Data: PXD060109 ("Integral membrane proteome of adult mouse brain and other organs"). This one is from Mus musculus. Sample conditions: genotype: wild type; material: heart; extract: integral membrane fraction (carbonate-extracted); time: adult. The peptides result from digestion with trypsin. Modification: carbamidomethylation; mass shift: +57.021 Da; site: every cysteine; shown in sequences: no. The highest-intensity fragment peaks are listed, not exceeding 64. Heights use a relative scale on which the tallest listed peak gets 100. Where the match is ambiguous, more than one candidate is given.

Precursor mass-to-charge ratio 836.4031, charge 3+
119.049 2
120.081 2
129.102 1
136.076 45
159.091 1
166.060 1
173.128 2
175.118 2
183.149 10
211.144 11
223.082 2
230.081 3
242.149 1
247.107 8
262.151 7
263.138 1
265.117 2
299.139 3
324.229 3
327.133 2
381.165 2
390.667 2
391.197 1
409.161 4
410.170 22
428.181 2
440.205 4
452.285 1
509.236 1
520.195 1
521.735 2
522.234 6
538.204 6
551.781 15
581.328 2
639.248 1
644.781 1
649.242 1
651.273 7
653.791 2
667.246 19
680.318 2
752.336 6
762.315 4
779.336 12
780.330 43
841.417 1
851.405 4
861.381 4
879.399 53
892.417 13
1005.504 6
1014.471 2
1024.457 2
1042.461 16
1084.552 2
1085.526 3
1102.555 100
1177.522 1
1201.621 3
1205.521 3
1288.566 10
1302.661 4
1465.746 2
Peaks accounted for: 136.08 = immonium Y; 159.09 = immonium W; 166.06 = b1; 175.12 = y1; 183.15 = internal PL-CO; 211.14 = internal PL; 223.08 = b2; 242.15 = internal IQ; 247.11 = internal YT-H2O; 262.15 = y2; 263.14 = internal VY; 265.12 = internal YT; 299.14 = internal YY-CO; 324.23 = internal PLI; 327.13 = internal YY; 381.17 = a3; 390.67 = b6++; 391.20 = y3; 409.16 = b3; 410.17 = internal YYT-H2O; 428.18 = internal YYT; 440.21 = b7++; 452.29 = internal PLIQ; 520.20 = b4-H2O; 521.74 = b8++; 522.23 = y4; 538.20 = b4; 551.78 = y9++; 581.33 = internal PLIQE; 639.25 = a5; 644.78 = b10-H2O++; 649.24 = b5-H2O; 651.27 = y5; 653.79 = b10++; 667.25 = b5; 752.34 = a6; 762.32 = b6-H2O; 779.34 = y6; 780.33 = b6; 851.41 = a7; 861.38 = b7-H2O; 879.40 = b7; 892.42 = y7; 1005.50 = y8; 1014.47 = a8; 1024.46 = b8-H2O; 1042.46 = b8; 1084.55 = y9-H2O; 1085.53 = y9-NH3; 1102.56 = y9; 1177.52 = a9; 1201.62 = y10; 1205.52 = b9; 1288.57 = b10-H2O; 1302.66 = y11; 1465.75 = y12
What it could be:
* [Formyl]-HGWEELVYYTVPLIQEMESR (probable, 90%)
Modified residues: formylation on the N-terminus
Formula: C114H167N27O35S
Theoretical neutral mass: 2506.1839 Da
Matched intensity: 97%
Backbone bonds with an ion: 19 of 19
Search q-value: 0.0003
Protein: Protein NipSnap homolog 2 (Nipsnap2, O55126)
Position in protein: 251-270